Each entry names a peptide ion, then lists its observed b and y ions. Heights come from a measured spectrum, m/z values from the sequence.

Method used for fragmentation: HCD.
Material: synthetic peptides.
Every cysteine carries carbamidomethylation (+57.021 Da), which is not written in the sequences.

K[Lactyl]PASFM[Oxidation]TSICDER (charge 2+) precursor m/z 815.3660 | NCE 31
304.162, 100 y2 | 369.213, 82 b3 | 298.176, 43 b2 | 175.119, 34 y1 | 456.245, 18 b4 | 1326.570, 14 b11 |
851.397, 6 b7 | 603.314, 5 b5 | 750.349, 5 b6 | 419.188, 4 y3 | 440.695, 3 y7²⁺ | 1051.513, 2 b9 |
938.429, 2 b8 | 1211.543, 1 b10 | 663.789, 1 b11²⁺ | 692.303, 1 y5

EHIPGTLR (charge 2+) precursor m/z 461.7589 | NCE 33
543.325, 100 y5 | 267.109, 52 b2 | 656.409, 22 y6 | 380.193, 20 b3 | 175.119, 12 y1 | 446.272, 3 y4 |
288.203, 2 y2 | 374.703, 1 b7²⁺ | 272.166, 1 y5²⁺ | 397.238, 1 y7²⁺ | 534.267, 1 b5 | 389.251, 1 y3 |
793.468, 1 y7 | 328.708, 1 y6²⁺ | 239.126, 1 b4²⁺

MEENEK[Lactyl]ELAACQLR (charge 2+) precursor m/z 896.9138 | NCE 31
175.119, 100 y1 | 261.090, 85 b2 | 390.133, 79 b3 | 633.218, 59 b5 | 416.262, 31 y3 | 504.176, 28 b4 |
288.203, 28 y2 | 833.335, 17 b6 | 1146.498, 10 b9 | 753.316, 4 b12²⁺ | 1217.535, 3 b10 | 1289.652, 2 y10 |
962.377, 2 b7 | 809.858, 1 b13²⁺ | 1160.609, 1 y9 | 1075.461, 1 b8 | 960.493, 1 y8

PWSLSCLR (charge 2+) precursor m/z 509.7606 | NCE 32
735.382, 100 y6 | 921.461, 44 y7 | 284.139, 28 b2 | 535.266, 15 y4 | 648.350, 14 y5 | 175.119, 9 y1 |
371.171, 7 b3 | 448.234, 3 y3 | 288.203, 2 y2 | 461.234, 2 y7²⁺ | 571.287, 1 b5 | 484.255, 1 b4 |
731.318, 1 b6

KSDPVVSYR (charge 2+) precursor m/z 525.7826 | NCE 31
720.404, 100 y6 | 922.463, 54 y8 | 331.161, 34 b3 | 175.119, 26 y1 | 835.431, 13 y7 | 623.351, 8 y5 |
524.283, 7 y4 | 338.182, 7 y2 | 216.134, 6 b2 | 360.706, 5 y6²⁺ | 418.219, 4 y7²⁺ | 425.214, 3 y3 |
264.145, 3 b5²⁺ | 461.735, 2 y8²⁺ | 428.214, 2 b4

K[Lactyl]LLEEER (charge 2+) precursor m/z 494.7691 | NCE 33
675.331, 100 y5 | 175.119, 92 y1 | 788.415, 41 y6 | 562.247, 26 y4 | 304.162, 25 y2 | 433.204, 16 y3 |
314.207, 11 b2 | 427.292, 8 b3